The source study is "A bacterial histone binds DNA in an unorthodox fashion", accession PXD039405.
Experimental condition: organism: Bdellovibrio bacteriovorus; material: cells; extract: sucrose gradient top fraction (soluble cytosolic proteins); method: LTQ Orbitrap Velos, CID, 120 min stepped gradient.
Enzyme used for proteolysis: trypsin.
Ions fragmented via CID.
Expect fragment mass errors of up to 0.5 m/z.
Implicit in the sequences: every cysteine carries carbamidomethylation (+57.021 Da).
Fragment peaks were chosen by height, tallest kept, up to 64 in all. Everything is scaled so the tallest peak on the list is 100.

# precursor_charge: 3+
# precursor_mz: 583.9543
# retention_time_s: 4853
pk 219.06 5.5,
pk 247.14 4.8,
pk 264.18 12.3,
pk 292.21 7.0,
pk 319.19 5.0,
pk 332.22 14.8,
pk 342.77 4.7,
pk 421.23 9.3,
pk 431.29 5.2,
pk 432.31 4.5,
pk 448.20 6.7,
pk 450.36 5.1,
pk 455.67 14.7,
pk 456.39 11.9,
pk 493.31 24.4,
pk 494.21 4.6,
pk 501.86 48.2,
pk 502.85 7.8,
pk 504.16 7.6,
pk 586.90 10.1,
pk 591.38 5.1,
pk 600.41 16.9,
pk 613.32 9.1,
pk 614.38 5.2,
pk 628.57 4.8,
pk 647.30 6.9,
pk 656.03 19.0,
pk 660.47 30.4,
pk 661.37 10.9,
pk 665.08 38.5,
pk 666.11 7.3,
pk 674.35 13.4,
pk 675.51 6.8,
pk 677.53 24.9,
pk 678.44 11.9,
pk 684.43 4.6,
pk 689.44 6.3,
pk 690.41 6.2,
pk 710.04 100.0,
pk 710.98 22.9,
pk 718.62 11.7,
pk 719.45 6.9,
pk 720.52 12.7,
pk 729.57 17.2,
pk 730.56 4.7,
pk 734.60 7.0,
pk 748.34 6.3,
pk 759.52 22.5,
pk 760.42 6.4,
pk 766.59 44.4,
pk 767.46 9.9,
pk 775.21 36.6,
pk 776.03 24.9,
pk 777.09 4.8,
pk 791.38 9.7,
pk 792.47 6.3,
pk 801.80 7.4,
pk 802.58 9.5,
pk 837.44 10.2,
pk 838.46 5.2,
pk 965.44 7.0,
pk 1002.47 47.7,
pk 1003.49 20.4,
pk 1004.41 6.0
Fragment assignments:
b2: 219.06
b3: 332.22
y3-H2O: 421.23
b4: 431.29
y8++: 501.86
y10++: 586.90
y11++: 660.47
b6: 677.53
b6 13C: 678.44
y5: 689.44
y12++: 710.04
b7: 748.34
y13++: 766.59
y8: 1002.47
y8 13C: 1003.49
Sequence: M[Oxidation]AIVM[Oxidation]VAPTDHLYEK 0.99
Mods: oxidation on M1 and oxidation on M5
Theoretical neutral mass: 1748.8477 Da
Protein: Glutamine--fructose-6-phosphate aminotransferase [isomerizing] (glmS, A0A1Z3N4T2)
Species: Bdellovibrio bacteriovorus
Neutral mass: 1748.841 Da
Residues whose order the peaks leave open: M1-A2, P8-D10, H11-K15